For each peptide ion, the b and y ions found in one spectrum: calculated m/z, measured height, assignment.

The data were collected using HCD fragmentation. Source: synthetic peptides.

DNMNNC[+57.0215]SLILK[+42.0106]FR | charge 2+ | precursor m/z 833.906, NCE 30
175.119|19 <y1>,230.077|57 <b2>,322.187|56 <y2>,361.118|7 <b3>,492.293|54 <y3>,
589.203|6 <b5>,605.377|100 <y4>,718.461|64 <y5>,831.545|31 <y6>,918.577|73 <y7>,
1078.608|50 <y8>,1192.651|45 <y9>,1306.694|39 <y10>

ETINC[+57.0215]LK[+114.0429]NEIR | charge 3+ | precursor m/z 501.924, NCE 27
175.119|17 <y1>,231.098|7 <b2>,266.148|1 <y4(2+)>,288.203|44 <y2>,387.217|46 <y5(2+)>,
417.246|17 <y3>,443.759|17 <y6(2+)>,487.242|2 <b7(2+)>,523.774|42 <y7(2+)>,531.289|100 <y4>,
544.264|1 <b8(2+)>,580.796|50 <y8(2+)>,618.255|2 <b5>,637.338|16 <y9(2+)>,687.862|3 <y10(2+)>,
731.339|1 <b6>,773.426|19 <y5>,886.510|10 <y6>,1046.541|3 <y7>,1160.584|2 <y8>

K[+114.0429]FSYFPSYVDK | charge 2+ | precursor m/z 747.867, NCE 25
147.113|6 <y1>,262.140|15 <y2>,361.208|9 <y3>,390.214|40 <b2>,477.246|21 <b3>,
524.271|4 <y4>,611.304|4 <y5>,640.309|16 <b4>,708.356|66 <y6>,787.377|35 <b5>,
855.425|33 <y7>,884.430|2 <b6>,971.462|3 <b7>,1018.488|27 <y8>,1105.520|100 <y9>,
1134.526|7 <b8>,1233.594|9 <b9>,1252.589|17 <y10>,1348.621|5 <b10>

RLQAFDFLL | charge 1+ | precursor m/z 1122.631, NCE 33
270.192|3 <b2>,398.251|3 <b3>,616.357|5 <b5>,731.383|100 <b6>,878.452|5 <b7>,
991.536|9 <b8>

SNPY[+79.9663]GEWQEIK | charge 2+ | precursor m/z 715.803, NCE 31
147.113|6 <y1>,202.082|6 <b2>,260.197|6 <y2>,389.239|2 <y3>,517.298|2 <y4>,
615.266|100 <y9(2+)>,703.377|3 <y5>,889.441|7 <y7>,1132.471|5 <y8>,1229.524|13 <y9>

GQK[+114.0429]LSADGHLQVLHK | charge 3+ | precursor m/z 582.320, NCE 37
147.113|55 <y1>,186.087|54 <b2>,284.172|100 <y2>,397.256|29 <y3>,428.225|56 <b3>,
437.767|14 <y7(2+)>,466.277|21 <y8(2+)>,496.324|18 <y4>,504.746|4 <b9(2+)>,523.791|17 <y9(2+)>,
541.309|9 <b4>,559.309|14 <y10(2+)>,602.825|37 <y11(2+)>,624.383|26 <y5>,628.341|5 <b5>,
659.367|18 <y12(2+)>,737.467|41 <y6>,874.526|8 <y7>,931.547|10 <y8>,1008.486|3 <b9>,
1046.574|10 <y9>,1117.611|5 <y10>,1204.643|15 <y11>,1317.727|3 <y12>

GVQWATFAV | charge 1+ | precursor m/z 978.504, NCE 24
285.156|37 <b3>,471.235|21 <b4>,542.272|71 <b5>,643.320|55 <b6>,694.356|27 <y6>,
790.388|86 <b7>,861.425|100 <b8>

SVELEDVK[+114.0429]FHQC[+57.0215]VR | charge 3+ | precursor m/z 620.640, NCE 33
175.119|20 <y1>,187.108|75 <b2>,274.187|7 <y2>,316.150|31 <b3>,350.171|4 <y5(2+)>,
423.706|7 <y6(2+)>,429.234|5 <b4>,434.218|24 <y3>,544.775|52 <y7(2+)>,558.277|5 <b5>,
562.277|51 <y4>,594.309|41 <y8(2+)>,651.822|48 <y9(2+)>,699.336|77 <y5>,716.344|61 <y10(2+)>,
772.886|48 <y11(2+)>,837.407|63 <y12(2+)>,846.404|100 <y6>,1088.542|47 <y7>,1187.610|12 <y8>,
1302.637|14 <y9>,1431.680|4 <y10>

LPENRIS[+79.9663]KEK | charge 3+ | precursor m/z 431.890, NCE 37
147.113|100 <y1>,211.144|7 <b2>,276.155|40 <y2>,305.669|4 <b5(2+)>,362.211|14 <b6(2+)>,
590.790|4 <y9(2+)>,610.331|20 <b5>,840.434|20 <y6>

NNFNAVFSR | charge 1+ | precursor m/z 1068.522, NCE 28
175.119|69 <y1>,229.093|19 <b2>,262.151|10 <y2>,376.162|25 <b3>,409.219|16 <y3>,
490.204|24 <b4>,508.288|11 <y4>,561.242|100 <b5>,579.325|19 <y5>,660.310|46 <b6>,
693.368|8 <y6>,807.378|12 <b7>,840.436|18 <y7>,894.410|7 <b8>

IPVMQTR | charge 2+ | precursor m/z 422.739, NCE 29
175.119|4 <y1>,211.144|11 <b2>,310.213|2 <b3>,366.197|65 <y6(2+)>,535.266|100 <y4>,
634.334|71 <y5>,731.387|40 <y6>